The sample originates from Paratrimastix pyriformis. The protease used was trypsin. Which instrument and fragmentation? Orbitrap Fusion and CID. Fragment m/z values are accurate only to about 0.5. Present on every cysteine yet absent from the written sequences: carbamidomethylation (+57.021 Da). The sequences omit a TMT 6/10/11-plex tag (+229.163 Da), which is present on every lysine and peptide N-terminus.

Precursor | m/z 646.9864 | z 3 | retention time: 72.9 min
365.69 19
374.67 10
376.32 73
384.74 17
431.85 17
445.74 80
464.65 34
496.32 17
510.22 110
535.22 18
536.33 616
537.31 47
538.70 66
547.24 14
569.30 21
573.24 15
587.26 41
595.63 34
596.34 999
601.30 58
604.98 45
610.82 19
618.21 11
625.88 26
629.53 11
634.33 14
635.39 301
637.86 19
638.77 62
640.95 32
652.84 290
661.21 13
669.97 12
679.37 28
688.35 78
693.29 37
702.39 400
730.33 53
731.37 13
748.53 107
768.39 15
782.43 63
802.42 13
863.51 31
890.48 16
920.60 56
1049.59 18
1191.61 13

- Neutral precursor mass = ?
  Computed: 1937.937 Da. Method: (m/z − 1.00728) × 3.

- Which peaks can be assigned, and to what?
  376.32 -> y1, 536.33 -> y2, 635.39 -> y3, 748.53 -> y4, 863.51 -> y5, 920.60 -> y6, 601.30 -> b3, 730.33 -> b4, 445.74 -> b5²⁺, 510.22 -> b6²⁺, 538.70 -> b7²⁺, 596.34 -> b8²⁺, 652.84 -> b9²⁺, 702.39 -> b10²⁺, 587.26 -> b8-H2O²⁺, 537.31 -> y2 M+1, 731.37 -> b4 M+1

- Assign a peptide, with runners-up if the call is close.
  1) FSHECEGDLVCK [99%]

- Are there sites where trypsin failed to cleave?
  Count: 0.

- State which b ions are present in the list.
  b3, b4, b5, b6, b7, b8, b9 and b10.